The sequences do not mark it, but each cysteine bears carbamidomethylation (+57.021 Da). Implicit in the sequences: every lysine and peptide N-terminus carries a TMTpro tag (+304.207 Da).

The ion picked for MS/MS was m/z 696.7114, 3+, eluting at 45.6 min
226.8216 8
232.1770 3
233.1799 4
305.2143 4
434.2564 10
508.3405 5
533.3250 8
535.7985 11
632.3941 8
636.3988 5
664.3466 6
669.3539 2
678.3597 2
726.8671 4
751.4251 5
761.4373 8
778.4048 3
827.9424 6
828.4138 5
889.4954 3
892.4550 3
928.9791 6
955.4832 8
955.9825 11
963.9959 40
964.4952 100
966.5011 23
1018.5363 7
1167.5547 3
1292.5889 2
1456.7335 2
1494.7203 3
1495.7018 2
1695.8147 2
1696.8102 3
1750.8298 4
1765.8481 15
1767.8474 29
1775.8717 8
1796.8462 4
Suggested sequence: EVVEQEYRDQGK, probability 0.99
Mods: only the fixed ones; Chemical formula: C78[13C]14H148N20[15N]4O30; Monoisotopic mass: 2087.1144 Da; Precursor mass error: -1.0 ppm; Matched intensity: 25%; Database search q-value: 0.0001; Measured neutral mass: 2087.112 Da; Order taken from the database: Y7-R8, G11-K12
Ions assigned: [(305.21, "cleaved tag"), (434.26, "b1"), (508.34, "y2"), (533.33, "b2"), (535.80, "y6++"), (632.39, "b3"), (636.40, "y3"), (664.35, "y8++"), (669.35, "b8++"), (726.87, "b9++"), (751.43, "y4"), (761.44, "b4"), (778.40, "y10++"), (827.94, "y11++"), (889.50, "b5"), (1018.54, "b6"), (1456.73, "y9")]

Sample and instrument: Digestion protease: trypsin. The mass spectrometer was Orbitrap Fusion Lumos.